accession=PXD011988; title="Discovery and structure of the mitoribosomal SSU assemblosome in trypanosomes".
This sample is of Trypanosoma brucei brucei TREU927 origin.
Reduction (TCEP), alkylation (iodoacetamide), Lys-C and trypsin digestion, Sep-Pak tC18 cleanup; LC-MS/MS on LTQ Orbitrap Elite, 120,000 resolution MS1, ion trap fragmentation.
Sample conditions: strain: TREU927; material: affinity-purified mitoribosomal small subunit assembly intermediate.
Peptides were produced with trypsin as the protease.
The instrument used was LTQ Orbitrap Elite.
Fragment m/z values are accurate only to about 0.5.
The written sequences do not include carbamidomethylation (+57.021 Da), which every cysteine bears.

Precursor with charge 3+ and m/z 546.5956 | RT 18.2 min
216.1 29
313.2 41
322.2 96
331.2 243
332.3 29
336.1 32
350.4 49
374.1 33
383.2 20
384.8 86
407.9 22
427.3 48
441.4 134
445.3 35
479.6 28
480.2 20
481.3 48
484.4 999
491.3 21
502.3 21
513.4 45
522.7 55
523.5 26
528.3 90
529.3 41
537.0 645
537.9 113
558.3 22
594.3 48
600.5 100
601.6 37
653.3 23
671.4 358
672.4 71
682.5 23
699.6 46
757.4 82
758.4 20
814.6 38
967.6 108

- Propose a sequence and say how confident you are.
  HHPEGLPLYNDMSK
Est. probability: 0.99

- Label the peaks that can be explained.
  * 216.1 = y2-18
* 384.8 = b7^2
* 441.4 = b8^2
* 480.2 = y4
* 484.4 = y8^2
* 522.7 = b9^2
* 558.3 = b5
* 594.3 = y5
* 671.4 = b6
* 672.4 = b6 M+1
* 682.5 = y12^2
* 757.4 = y6
* 758.4 = y6 M+1
* 967.6 = y8

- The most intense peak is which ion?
  m/z 484.4: y8^2, the last 8 residues (PLYNDMSK), charge 2+.

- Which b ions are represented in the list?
  b5, b6, b7, b8 and b9.

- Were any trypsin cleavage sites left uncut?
  None.